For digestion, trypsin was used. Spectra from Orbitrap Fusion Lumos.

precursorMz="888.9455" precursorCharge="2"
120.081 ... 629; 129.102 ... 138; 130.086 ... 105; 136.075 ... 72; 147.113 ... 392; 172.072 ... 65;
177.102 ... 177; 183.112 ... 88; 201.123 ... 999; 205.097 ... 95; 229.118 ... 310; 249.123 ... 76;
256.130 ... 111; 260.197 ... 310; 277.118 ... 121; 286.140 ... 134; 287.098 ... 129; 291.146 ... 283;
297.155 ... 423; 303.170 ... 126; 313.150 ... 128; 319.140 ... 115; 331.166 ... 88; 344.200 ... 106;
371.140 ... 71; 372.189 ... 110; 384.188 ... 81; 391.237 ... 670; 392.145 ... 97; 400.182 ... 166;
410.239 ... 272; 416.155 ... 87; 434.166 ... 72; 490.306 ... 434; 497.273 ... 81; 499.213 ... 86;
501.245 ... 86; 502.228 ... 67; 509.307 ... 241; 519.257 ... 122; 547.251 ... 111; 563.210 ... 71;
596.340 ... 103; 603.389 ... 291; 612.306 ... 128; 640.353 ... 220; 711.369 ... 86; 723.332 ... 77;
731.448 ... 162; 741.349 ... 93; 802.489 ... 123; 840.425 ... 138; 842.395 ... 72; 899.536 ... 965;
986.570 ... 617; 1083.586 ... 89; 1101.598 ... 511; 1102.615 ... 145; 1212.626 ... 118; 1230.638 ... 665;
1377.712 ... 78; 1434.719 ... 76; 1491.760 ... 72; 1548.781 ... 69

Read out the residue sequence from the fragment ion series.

The precursor's neutral mass is 1775.876 Da, given m/z 888.9455 and charge 2+.

y fragments, read from the C-terminus, starting with one water and one proton (19.018):
y1 147.113: +128.095 = K
y2 260.197: +113.084 = L/I
y3 391.237: +131.040 = M
y4 490.306: +99.069 = V
y5 603.389: +113.083 = L/I
y6 731.448: +128.059 = Q
y7 802.489: +71.041 = A
y8 899.536: +97.047 = P
y9 986.570: +87.034 = S
y10 1101.598: +115.028 = D
y11 1230.638: +129.040 = E
y12 1377.712: +147.074 = F
y13 1434.719: +57.007 = G
y14 1491.760: +57.041 = G
y15 1548.781: +57.021 = G
Last y ion to whole peptide (MH+): 228.10 = perhaps D + L/I, or E + V, or M + P, or N + N (order unknown)

Start at 1.007 (a proton) and follow the b series from the N-terminus:
b2 229.118: +228.111 = perhaps D + L/I, or E + V, or M + P (order unknown)
b3 286.140: +57.022 = G
b ion 400.182: +114.042 = tentatively N, or G + G
b ion 547.251: +147.069 = F

Result: [228.111]GGGFEDSPAQLVMLK, incomplete where a mass is shown. L stands for leucine or isoleucine, which have the same mass.

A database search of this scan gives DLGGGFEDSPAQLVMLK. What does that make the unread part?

- DL: calculated 228.111, observed 228.111
The whole peptide comes to 1775.876 Da, against 1775.876 measured.

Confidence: 0.99
Ions assigned: [(120.081, "imm F"), (129.102, "y1-H2O"), (130.086, "y1-NH3"), (147.113, "y1"), (172.072, "int GGG"), (177.102, "int GF-CO"), (201.123, "a2"), (205.097, "int GF"), (229.118, "b2"), (249.123, "int FE-CO"), (256.130, "int SPA"), (260.197, "y2"), (277.118, "int FE"), (286.140, "b3"), (297.155, "int PAQ"), (319.140, "int GGGF"), (344.200, "int LVM"), (372.189, "a5"), (384.188, "int SPAQ"), (391.237, "y3"), (392.145, "int FED"), (400.182, "b5"), (410.239, "int PAQL"), (490.306, "y4"), (509.307, "int PAQLV"), (519.257, "a6"), (547.251, "b6"), (603.389, "y5"), (640.353, "int PAQLVM"), (731.448, "y6"), (802.489, "y7"), (899.536, "y8"), (986.570, "y9"), (1083.586, "y10-H2O"), (1101.598, "y10"), (1212.626, "y11-H2O"), (1230.638, "y11"), (1377.712, "y12"), (1434.719, "y13"), (1491.760, "y14"), (1548.781, "y15")]